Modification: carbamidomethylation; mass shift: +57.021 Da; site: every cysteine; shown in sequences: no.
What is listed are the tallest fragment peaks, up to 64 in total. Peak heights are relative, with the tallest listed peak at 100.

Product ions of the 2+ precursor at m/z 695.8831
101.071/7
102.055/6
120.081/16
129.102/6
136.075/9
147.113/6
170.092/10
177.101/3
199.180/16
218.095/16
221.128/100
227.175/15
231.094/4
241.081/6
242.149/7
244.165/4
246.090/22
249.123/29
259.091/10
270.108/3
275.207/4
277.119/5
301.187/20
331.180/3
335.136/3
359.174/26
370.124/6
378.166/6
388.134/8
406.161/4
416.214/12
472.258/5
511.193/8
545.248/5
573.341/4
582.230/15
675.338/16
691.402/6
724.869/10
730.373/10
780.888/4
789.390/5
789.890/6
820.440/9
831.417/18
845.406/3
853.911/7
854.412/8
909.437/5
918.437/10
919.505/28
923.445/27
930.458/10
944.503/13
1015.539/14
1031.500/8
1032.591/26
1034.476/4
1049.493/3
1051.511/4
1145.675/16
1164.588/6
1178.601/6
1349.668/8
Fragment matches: 147.113 [y1+], 275.207 [y2+], 691.402 [y6+], 820.440 [y7+], 919.505 [y8+], 1032.591 [y9+], 1145.675 [y10+], 573.341 [y10++], 246.090 [b2+], 359.174 [b3+], 472.258 [b4+], 129.102 [y1-H2O+], 218.095 [a2+], 331.180 [a3+], 102.055 [E immonium]
Candidates: {"NMLIVESLTDKK": 0.99}
Modified residues: none
Molecular formula: C60H107N15O20S
Error: -1.5 ppm
Stretches of unproven order: N1-M2, S7-D10

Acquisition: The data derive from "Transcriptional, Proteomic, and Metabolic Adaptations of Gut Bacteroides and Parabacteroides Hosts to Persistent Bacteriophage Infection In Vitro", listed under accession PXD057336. Proteins were proteolysed with trypsin. Recorded with HCD fragmentation (instrument: Orbitrap Exploris 480).